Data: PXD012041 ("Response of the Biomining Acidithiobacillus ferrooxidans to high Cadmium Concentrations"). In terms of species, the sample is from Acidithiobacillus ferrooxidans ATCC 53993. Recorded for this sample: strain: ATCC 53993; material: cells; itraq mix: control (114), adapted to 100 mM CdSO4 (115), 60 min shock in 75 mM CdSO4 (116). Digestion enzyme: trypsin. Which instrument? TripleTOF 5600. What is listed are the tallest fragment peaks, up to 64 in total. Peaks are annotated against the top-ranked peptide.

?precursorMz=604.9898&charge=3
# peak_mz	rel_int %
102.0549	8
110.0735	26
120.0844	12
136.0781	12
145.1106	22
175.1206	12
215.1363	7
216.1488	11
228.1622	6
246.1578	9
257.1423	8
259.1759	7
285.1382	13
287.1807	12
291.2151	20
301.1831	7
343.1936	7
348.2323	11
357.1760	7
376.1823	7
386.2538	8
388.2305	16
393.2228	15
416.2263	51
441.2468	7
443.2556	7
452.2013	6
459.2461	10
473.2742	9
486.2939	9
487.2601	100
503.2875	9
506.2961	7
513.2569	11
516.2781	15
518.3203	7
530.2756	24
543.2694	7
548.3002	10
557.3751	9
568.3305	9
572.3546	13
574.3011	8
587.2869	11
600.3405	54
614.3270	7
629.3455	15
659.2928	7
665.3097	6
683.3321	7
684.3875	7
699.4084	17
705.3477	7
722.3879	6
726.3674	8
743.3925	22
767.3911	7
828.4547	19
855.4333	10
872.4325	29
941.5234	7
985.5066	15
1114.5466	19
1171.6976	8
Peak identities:
175.1206,y1+ +R
246.1578,y2+ +A
393.2228,y3+ +F
530.2756,y4+ +H
629.3455,y5+ +V
743.3925,y6+ +N
872.4325,y7+ +E
985.5066,y8+ +L
1114.5466,y9+ +E
216.1488,b1+ +[+144.1021]-A
287.1807,b2+ +A
416.2263,b3+ +E
487.2601,b4+ +A
600.3405,b5+ +L
699.4084,b6+ +V
828.4547,b7+ +E
941.5234,b8+ +L
513.2569,y4-NH3+
726.3674,y6-NH3+
388.2305,a3+
357.1760,int(LEN)
102.0549,immonium E
110.0735,immonium H
Match: [+144.1021]-AAEALVELENVHFAR (near certain, 99%)
Mods: an iTRAQ 4-plex tag on the N-terminus; Elemental formula: C78[13C]3H129N22[15N]O24; Explained intensity: 58%; From protein: ABC transporter ATP-binding protein (DN052_07410, A0A2W1K700); Location: 2-16; Protein's organism: Acidithiobacillus ferrooxidans; Measured neutral mass: 1811.948 Da; Order not shown by the fragments: none